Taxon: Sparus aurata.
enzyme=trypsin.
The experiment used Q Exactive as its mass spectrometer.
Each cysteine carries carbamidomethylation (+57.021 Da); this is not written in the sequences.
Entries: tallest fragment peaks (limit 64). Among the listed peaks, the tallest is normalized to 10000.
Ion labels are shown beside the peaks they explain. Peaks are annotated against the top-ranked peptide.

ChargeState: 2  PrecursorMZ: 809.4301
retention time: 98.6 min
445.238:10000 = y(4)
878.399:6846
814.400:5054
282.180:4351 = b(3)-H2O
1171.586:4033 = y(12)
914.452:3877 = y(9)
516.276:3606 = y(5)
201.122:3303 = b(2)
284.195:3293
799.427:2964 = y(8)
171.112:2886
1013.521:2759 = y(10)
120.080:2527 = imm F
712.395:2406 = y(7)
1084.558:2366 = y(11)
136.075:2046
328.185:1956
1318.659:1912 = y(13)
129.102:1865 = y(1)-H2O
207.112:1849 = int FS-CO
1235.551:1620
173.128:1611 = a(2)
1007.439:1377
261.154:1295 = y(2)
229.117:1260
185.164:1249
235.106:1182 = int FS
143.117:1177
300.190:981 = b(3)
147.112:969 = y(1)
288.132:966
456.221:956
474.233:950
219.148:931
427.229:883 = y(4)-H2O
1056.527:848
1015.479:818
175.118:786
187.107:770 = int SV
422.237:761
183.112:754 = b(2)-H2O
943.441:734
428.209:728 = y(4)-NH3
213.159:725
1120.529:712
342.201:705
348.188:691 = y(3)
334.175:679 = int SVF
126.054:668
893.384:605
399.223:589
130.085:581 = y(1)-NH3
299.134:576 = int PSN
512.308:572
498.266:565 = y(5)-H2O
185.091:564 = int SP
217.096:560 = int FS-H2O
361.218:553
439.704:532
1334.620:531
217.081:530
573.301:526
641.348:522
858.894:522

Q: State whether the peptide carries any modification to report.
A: Negative.

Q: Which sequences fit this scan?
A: LSVFSAVDSPVAPSNK (99%)
Another precursor seems to contribute: AVLVDLEPGTM(ox)DSVR [z=2] - 171.11: b(2), 175.12: y(1), 284.20: b(3), 361.22: y(3), 878.40: y(8), 1007.44: y(9), 1120.53: y(10), 1235.55: y(11), 1334.62: y(12)